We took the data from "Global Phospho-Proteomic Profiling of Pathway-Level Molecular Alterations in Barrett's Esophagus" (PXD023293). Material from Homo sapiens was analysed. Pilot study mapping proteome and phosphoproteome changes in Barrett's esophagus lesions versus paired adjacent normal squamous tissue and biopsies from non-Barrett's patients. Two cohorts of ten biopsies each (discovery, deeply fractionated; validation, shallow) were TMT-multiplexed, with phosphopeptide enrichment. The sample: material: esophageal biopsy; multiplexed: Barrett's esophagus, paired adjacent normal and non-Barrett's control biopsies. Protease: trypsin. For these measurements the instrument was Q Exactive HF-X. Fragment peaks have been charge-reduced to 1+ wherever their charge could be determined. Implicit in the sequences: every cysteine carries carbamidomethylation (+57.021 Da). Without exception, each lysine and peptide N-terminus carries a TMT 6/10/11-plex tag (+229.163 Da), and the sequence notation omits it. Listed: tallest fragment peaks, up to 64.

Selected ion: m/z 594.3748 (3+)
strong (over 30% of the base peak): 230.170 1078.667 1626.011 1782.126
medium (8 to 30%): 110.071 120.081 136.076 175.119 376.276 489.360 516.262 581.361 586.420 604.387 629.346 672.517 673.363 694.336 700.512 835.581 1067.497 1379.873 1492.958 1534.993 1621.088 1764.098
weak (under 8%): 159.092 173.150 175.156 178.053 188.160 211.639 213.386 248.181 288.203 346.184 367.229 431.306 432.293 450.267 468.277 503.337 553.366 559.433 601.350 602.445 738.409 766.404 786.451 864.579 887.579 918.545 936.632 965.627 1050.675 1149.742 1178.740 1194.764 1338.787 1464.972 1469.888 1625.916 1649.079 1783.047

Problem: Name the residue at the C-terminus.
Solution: Aspartate, written D.

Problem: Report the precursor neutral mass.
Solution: Subtract 1.00728 from the m/z and multiply the result by 3: 1780.103 Da.

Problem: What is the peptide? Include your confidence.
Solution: KIYTNVKID - fairly high, 95%

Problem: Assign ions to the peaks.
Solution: 604.387: y3; 918.545: y6; 700.512: b2; 432.293: b3++; 1078.667: b5; 1534.993: b7; 559.433: a1; 672.517: a2; 835.581: a3; 1050.675: a5; 136.076: Y immonium; 230.170: tag ion

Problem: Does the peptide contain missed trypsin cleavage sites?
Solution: The peptide has 2, after K1 and K7.

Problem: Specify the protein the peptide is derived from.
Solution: Transmembrane 9 superfamily member 3 (TM9SF3, Q9HD45), residues 581 to 589.

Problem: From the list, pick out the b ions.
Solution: b2, b3, b5 and b7.